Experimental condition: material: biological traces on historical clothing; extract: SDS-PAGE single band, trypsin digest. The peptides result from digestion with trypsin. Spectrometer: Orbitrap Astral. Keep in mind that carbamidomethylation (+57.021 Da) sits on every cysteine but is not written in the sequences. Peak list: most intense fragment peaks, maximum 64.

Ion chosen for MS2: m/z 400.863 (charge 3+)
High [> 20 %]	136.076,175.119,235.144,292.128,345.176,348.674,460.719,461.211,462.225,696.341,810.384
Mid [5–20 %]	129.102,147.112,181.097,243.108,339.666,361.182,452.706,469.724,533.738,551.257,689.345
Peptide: VYQNPHTGER
P(correct): 99%
Modifications: none
Elemental formula: C51H77N17O17
Monoisotopic mass: 1199.5683 Da
Explained intensity: 79%
Precursor neutral mass: 1199.567 Da
Order taken from the database: P5-H6, G8-E9
Annotated peaks:
  136.076 imm Y
  175.119 y1
  181.097 y3++
  235.144 a2
  243.108 internal QN
  292.128 internal YQ
  339.666 y6-H2O++
  348.674 y6++
  361.182 y3
  460.719 y8-H2O++
  461.211 y8-NH3++
  462.225 y4
  469.724 y8++
  551.257 y9++
  696.341 y6
  810.384 y7